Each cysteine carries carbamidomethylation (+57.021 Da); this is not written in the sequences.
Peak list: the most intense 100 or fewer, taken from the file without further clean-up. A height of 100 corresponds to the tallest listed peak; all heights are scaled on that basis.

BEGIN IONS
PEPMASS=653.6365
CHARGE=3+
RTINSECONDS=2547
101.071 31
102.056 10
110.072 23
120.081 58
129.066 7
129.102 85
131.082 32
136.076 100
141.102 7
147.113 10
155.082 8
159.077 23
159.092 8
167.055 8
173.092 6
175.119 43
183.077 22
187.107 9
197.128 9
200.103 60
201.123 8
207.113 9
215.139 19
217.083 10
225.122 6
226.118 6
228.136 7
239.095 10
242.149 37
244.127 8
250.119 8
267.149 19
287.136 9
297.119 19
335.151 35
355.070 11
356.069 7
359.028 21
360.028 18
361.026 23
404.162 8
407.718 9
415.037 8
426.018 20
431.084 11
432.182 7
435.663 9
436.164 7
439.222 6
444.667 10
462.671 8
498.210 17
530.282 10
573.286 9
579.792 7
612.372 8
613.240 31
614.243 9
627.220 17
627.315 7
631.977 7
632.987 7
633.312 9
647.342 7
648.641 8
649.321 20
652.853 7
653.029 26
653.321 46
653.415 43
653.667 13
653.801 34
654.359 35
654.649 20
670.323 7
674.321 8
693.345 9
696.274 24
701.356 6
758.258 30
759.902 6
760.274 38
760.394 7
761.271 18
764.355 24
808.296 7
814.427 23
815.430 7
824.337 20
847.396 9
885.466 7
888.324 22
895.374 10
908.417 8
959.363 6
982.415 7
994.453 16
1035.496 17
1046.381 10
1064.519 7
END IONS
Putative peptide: IQKLESDVSAQM[Oxidation]DYCR
Probability: 99%
Elemental formula: C80H131N23O30S2; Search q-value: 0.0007; Taxon: Felis catus; Measured neutral mass: 1957.888 Da; Order not shown by the fragments: I1-Q2, K3-E5, S6-D7, V8-S9
Matched peaks:
imm Q	101.071
imm E	102.056
imm Y	136.076
y1	175.119
b2-NH3	225.122
b2	242.149
internal SAQ	287.136
y2	335.151
b7²⁺	407.718
y6-H2O²⁺	435.663
y6-H2O²⁺ M+1	436.164
y6²⁺	444.667
y3	498.210
b5	612.372
y4	613.240
y4 M+1	614.243
y5-CH4SO	696.274
y5	760.274
y5 M+1	761.271
b7	814.427
b7 M+1	815.430
y6-CH4SO	824.337
y6	888.324
y7-CH4SO	895.374
y7	959.363

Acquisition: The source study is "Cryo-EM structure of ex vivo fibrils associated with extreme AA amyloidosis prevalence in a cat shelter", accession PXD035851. The sample derives from Felis catus. Conditions of this sample: strain: domestic short hair; material: kidney; health: AA amyloidosis with renal failure; setting: animal shelter. Proteins were subjected to digestion with trypsin. Peptides were fragmented with HCD and the spectra were recorded on Q Exactive.